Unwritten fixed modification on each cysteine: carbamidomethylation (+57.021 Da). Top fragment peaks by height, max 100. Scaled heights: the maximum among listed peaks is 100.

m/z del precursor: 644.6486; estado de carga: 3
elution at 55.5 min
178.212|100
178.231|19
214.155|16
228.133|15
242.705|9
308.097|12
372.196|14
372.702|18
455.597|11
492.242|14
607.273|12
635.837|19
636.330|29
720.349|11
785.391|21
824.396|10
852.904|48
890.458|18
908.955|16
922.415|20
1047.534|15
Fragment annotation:
228.133 → b2
492.242 → y4
607.273 → y5
720.349 → y6
852.904 → y14^2
922.415 → y8
Candidate sequences:
1. INPENSK[GG]LSDLDSETR (0.90)
Modified residues: a diglycine remnant of ubiquitin on K7 | Error: +0.4 ppm | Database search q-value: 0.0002 | Taxon: Homo sapiens | Precursor neutral mass: 1930.924 Da | Stretches of unproven order: I1-N2, P3-L8, S9-D10, S13-R16

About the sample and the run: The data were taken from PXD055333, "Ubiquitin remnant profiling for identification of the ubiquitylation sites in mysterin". organism=Homo sapiens. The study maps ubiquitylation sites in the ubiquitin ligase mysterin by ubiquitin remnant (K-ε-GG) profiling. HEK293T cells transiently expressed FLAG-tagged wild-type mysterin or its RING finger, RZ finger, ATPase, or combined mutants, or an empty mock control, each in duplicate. Sample details: strain: HEK293T; material: cells; genotype: mysterin wild type overexpression; extract: K-ε-GG ubiquitin remnant peptide enrichment. Digestion of the proteins employed trypsin. Instrument and fragmentation method: Orbitrap Fusion Lumos, HCD.